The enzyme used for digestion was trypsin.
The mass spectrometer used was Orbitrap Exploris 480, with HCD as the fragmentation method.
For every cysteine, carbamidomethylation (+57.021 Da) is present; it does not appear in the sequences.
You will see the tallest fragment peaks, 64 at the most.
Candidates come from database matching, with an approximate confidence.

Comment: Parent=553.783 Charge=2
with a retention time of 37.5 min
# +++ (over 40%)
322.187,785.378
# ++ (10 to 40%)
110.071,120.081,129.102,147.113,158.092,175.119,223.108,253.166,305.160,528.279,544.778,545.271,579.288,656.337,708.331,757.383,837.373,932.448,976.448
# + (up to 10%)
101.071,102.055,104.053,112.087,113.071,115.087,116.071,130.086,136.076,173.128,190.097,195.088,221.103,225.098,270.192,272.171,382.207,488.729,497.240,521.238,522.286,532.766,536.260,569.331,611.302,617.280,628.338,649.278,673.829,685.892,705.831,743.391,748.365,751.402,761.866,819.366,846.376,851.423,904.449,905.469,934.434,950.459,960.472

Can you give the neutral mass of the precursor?
Result 1105.551 Da; calc: (m/z − 1.00728) × 2.

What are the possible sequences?
LREEGAEFR, very high

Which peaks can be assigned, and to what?
- 102.055: imm E
- 112.087: imm R-NH3
- 120.081: imm F
- 158.092: y1-NH3
- 175.119: y1
- 253.166: b2-NH3
- 270.192: b2
- 305.160: y2-NH3
- 322.187: y2
- 382.207: b3-NH3
- 488.729: y8-NH3 2+
- 497.240: y8 2+
- 528.279: b4
- 544.778: parent-H2O 2+
- 545.271: parent-NH3 2+
- 579.288: y5
- 628.338: a6
- 656.337: b6
- 708.331: y6
- 757.383: a7
- 785.378: b7
- 819.366: y7-H2O
- 837.373: y7
- 904.449: a8
- 932.448: b8
- 976.448: y8-NH3

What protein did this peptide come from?
Queuine tRNA-ribosyltransferase (tgt, Q8A9I0, Bacteroides thetaiotaomicron), residues 107 to 115; the same sequence is also encoded elsewhere (other genes: 2).

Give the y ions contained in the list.
y1, y2, y5, y6, y7 and y8.